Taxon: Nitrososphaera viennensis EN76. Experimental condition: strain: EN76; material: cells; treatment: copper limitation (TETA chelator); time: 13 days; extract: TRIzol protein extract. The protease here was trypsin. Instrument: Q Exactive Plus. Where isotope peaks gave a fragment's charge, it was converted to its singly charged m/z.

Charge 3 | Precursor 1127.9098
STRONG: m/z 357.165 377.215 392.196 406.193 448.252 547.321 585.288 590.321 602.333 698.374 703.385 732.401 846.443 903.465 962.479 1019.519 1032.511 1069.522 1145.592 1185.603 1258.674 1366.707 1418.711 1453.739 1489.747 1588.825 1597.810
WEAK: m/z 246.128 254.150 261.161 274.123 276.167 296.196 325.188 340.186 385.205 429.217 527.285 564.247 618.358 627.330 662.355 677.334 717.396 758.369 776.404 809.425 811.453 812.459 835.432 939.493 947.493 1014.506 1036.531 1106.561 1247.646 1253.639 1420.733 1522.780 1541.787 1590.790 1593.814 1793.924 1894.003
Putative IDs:
1. DKPFFGDLVSFISSGPVVAC[Carbamidomethyl]ILEGNNAVATTR | firm
Mods: carbamidomethylation on C20 | Calculated monoisotopic mass: 3380.7075 Da | Precursor mass error: +0.0 ppm | Backbone bonds with an ion: 18 of 31 | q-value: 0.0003 | Organism: Nitrososphaera viennensis | Stretches of unproven order: D1-V9, F11-I12, S14-V17, T31-R32
Fragment matches: 276.167: y2, 377.215: y3, 448.252: y4, 547.321: y5, 618.358: y6, 732.401: y7, 846.443: y8, 903.465: y9, 1032.511: y10, 1145.592: y11, 1258.674: y12, 1418.711: y13, 1489.747: y14, 1588.825: y15, 1019.519: b9, 1106.561: b10, 1366.707: b12, 1453.739: b13, 1793.924: b17, 1014.506: y10-H2O, 835.432: y16-H2O(2+), 246.128: int. C[Carbamidomethyl]I-CO, 254.150: int. GPV, 261.161: int. FI, 274.123: int. C[Carbamidomethyl]I, 296.196: int. PVV, 392.196: int. PFF, 564.247: int. PFFGD, 677.334: int. PFFGDL